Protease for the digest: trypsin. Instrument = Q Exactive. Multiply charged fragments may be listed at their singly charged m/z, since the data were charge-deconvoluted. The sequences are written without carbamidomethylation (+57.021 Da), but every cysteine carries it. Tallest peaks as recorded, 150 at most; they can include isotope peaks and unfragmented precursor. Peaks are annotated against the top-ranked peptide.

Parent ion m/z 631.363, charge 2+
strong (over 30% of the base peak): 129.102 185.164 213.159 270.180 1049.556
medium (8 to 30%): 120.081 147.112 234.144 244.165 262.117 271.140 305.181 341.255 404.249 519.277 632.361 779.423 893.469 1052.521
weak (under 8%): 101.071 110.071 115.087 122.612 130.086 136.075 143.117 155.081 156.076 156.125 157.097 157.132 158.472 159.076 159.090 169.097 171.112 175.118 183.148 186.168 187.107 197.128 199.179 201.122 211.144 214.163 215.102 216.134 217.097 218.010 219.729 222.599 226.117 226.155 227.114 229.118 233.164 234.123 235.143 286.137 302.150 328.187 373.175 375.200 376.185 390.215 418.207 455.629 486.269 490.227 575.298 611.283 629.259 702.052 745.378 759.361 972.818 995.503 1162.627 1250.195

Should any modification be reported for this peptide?
No, none.

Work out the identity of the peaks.
- y1 +K, 147.112
- y2 +S, 234.144
- y3 +A, 305.181
- y4 +V, 404.249
- y5 +D, 519.277
- y7 +FI, 779.423
- y7(2+), 390.215
- y8 +N, 893.469
- y10 +GV, 1049.556
- b2 +VL, 213.159
- b3 +G, 270.180
- y1-H2O, 129.102
- y1-NH3, 130.086
- y2-H2O, 216.134
- a2, 185.164
- int LG-CO, 143.117
- int GV, 157.097
- int AS, 159.076
- int LG, 171.112
- int DV-CO, 187.107
- int ID-CO, 201.122
- int DV, 215.102
- int ID, 229.118
- int NF-CO, 234.123
- int NF, 262.117
- int GVN, 271.140
- int DVA, 286.137
- int IDV, 328.187
- int NFI, 375.200
- int FID, 376.185
- int GVNF, 418.207
- int NFID, 490.227
- immonium F, 120.081
- a2 13C, 186.168
- b2 13C, 214.163

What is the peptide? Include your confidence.
VLGVNFIDVASK
Confidence in the match: 99%
Next best: n/a